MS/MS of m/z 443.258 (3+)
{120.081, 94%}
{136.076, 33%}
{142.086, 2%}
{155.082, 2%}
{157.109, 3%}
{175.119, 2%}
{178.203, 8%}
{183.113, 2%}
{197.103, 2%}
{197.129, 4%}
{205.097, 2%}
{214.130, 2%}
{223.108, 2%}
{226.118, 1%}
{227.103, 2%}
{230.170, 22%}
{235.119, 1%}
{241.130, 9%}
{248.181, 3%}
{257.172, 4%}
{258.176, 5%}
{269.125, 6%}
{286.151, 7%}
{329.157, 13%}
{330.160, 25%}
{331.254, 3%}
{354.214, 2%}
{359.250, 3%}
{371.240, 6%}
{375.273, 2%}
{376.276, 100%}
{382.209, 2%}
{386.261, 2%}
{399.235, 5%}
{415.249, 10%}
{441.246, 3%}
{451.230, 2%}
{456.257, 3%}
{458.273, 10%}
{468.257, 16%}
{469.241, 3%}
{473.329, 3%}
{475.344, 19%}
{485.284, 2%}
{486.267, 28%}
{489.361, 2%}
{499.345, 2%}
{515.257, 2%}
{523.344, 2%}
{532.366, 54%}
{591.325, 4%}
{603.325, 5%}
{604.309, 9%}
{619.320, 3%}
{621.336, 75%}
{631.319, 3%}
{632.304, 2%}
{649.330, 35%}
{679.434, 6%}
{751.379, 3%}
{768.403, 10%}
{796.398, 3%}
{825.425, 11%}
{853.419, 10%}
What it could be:
  REISYFGVK[+229.1629] | 0.50
  RELSYFGVK[+229.1629] | 0.50
The sequence fits with Ile and with Leu.
Ions assigned for the leading candidate:
{120.081, 94%} (Imm-F)
{136.076, 33%} (Imm-Y)
{142.086, 2%} (unknown)
{155.082, 2%} (unknown)
{157.109, 3%} (unknown)
{175.119, 2%} (unknown)
{178.203, 8%} (unknown)
{183.113, 2%} (unknown)
{197.103, 2%} (unknown)
{197.129, 4%} (unknown)
{205.097, 2%} (int FG)
{214.130, 2%} (unknown)
{223.108, 2%} (unknown)
{226.118, 1%} (unknown)
{227.103, 2%} (unknown)
{230.170, 22%} (whole tag)
{235.119, 1%} (unknown)
{241.130, 9%} (unknown)
{248.181, 3%} (unknown)
{257.172, 4%} (unknown)
{258.176, 5%} (y3-17^2)
{269.125, 6%} (b2-17)
{286.151, 7%} (b2)
{329.157, 13%} (unknown)
{330.160, 25%} (unknown)
{331.254, 3%} (unknown)
{354.214, 2%} (unknown)
{359.250, 3%} (y1-17)
{371.240, 6%} (a3)
{375.273, 2%} (unknown)
{376.276, 100%} (y1)
{382.209, 2%} (b3-17)
{386.261, 2%} (unknown)
{399.235, 5%} (b3)
{415.249, 10%} (unknown)
{441.246, 3%} (unknown)
{451.230, 2%} (unknown)
{456.257, 3%} (unknown)
{458.273, 10%} (a4)
{468.257, 16%} (b4-18)
{469.241, 3%} (b4-17)
{473.329, 3%} (unknown)
{475.344, 19%} (y2)
{485.284, 2%} (unknown)
{486.267, 28%} (b4)
{489.361, 2%} (unknown)
{499.345, 2%} (unknown)
{515.257, 2%} (unknown)
{523.344, 2%} (unknown)
{532.366, 54%} (y3)
{591.325, 4%} (unknown)
{603.325, 5%} (unknown)
{604.309, 9%} (unknown)
{619.320, 3%} (unknown)
{621.336, 75%} (a5)
{631.319, 3%} (b5-18)
{632.304, 2%} (b5-17)
{649.330, 35%} (b5)
{679.434, 6%} (y4)
{751.379, 3%} (unknown)
{768.403, 10%} (a6)
{796.398, 3%} (b6)
{825.425, 11%} (a7)
{853.419, 10%} (b7)

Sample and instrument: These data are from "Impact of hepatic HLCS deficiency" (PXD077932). Source organism: Mus musculus. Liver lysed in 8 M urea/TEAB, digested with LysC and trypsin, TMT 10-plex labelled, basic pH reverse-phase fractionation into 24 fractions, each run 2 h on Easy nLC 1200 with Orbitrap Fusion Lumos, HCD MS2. The sample: run type: fraction series; material: liver; genotype: Hlcs floxed; time: 24 h fasted; tmt mix: eGFP-injected control and iCre-injected Hlcs liver knockout; fraction: 1. The digestion used trypsin. Spectra from Orbitrap Fusion Lumos, fragmentation method HCD.